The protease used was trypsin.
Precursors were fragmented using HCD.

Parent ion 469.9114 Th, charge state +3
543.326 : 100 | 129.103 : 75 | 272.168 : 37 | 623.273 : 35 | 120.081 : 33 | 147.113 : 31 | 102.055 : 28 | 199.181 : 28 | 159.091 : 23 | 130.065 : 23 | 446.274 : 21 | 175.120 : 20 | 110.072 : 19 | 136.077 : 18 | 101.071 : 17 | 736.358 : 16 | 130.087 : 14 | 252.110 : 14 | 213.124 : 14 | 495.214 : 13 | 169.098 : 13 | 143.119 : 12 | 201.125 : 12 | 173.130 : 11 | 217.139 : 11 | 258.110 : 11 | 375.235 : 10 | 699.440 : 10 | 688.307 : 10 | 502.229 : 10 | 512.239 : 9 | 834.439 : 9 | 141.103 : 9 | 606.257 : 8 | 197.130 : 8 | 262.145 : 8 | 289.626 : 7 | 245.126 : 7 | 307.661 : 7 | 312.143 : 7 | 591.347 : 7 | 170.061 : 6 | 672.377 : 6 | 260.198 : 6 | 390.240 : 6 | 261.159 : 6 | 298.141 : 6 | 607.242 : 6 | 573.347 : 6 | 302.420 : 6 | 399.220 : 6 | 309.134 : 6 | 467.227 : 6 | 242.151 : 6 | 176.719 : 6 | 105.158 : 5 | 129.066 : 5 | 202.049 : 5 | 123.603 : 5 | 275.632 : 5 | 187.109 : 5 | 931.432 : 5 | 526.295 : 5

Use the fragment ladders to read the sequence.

With a charge of 3+, the precursor at m/z 469.9114 amounts to 1406.712 Da as a neutral molecule.

y-ion series, C-terminus onward, starting at 19.018 (water plus a proton):
y1 175.120: +156.102 = R
y3 375.235: +200.115 = a gap (could be L/I + S, or T + V, in either order)
y4 446.274: +71.039 = A
y5 543.326: +97.052 = P
y6 672.377: +129.051 = E
Final y -> MH+: 735.34 = an open gap

The b ions, taken from the N-terminus, build up from a proton (1.007):
b2 252.110: +251.103 = a gap (could be H + N, in either order)
b3 309.134: +57.024 = G
b4 495.214: +186.080 = W
b5 623.273: +128.059 = Q
b6 736.358: +113.085 = L/I

These singly charged ions give only part of the sequence: <gap 251.103>GWQLEPA<gap 200.115>R. I and L are not distinguished.

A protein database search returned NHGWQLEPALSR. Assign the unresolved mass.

- NH: calculated 251.102, observed 251.103
- LS: calculated 200.116, observed 200.115
The whole peptide comes to 1406.705 Da, against 1406.712 measured.

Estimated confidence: high, 99%
Identified fragments:
175.12  y1 +R
375.24  y3 +LS
446.27  y4 +A
543.33  y5 +P
272.17  y5++
672.38  y6 +E
252.11  b2 +NH
309.13  b3 +G
495.21  b4 +W
623.27  b5 +Q
312.14  b5++
736.36  b6 +L
245.13  y2-NH3
526.30  y5-NH3
606.26  b5-NH3
298.14  internal EPA
101.07  Q immonium
102.06  E immonium
110.07  H immonium
159.09  W immonium